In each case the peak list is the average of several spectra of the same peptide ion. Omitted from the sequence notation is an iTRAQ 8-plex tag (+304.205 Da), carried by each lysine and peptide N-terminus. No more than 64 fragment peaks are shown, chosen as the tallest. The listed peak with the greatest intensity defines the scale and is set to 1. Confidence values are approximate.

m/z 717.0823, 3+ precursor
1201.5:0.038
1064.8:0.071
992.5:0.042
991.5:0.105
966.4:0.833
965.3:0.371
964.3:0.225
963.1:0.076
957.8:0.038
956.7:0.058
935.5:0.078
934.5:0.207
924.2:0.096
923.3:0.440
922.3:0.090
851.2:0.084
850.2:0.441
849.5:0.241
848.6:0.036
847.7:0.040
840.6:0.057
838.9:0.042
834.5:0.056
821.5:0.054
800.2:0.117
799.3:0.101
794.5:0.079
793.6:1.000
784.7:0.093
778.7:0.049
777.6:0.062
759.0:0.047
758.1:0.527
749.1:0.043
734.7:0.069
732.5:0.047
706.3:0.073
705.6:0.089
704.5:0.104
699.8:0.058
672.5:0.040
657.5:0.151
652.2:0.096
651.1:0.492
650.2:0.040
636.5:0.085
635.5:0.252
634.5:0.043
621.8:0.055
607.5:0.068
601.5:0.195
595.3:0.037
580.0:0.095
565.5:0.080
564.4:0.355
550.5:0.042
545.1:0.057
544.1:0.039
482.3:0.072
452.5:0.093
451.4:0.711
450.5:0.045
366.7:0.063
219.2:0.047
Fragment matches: 793.6 -> b13²⁺, 451.4 -> y1, 758.1 -> y12²⁺ or b12²⁺, 651.1 -> b10²⁺, 850.2 -> b14²⁺, 564.4 -> y2, 635.5 -> y3, 849.5 -> y5, 934.5 -> b6, 601.5 -> b9²⁺, 991.5 -> b7, 580.0 -> y8²⁺, 452.5 -> y1 13C, 784.7 -> b13-H2O²⁺, 636.5 -> y3 13C, 565.5 -> y2 13C, 935.5 -> b6 13C, 734.7 -> y4, 607.5 -> a3, 545.1 -> b8²⁺, 821.5 -> b5, 992.5 -> b7 13C, 1201.5 -> b9
Sequence: DSQDALGPLVDVALK
Posterior probability: 0.99
Modifications: only the fixed ones
Elemental formula: C81[13C]14H161N23[15N]2O30
Theoretical neutral mass: 2148.2252 Da
Protein match: Probable phosphoglucomutase, cytoplasmic 2 (At1g70730, Q9SGC1)
Protein positions: 554-568

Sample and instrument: The material is from Arabidopsis thaliana. Acquired with CID fragmentation. MS2 resolution: low (0.5 m/z tolerance).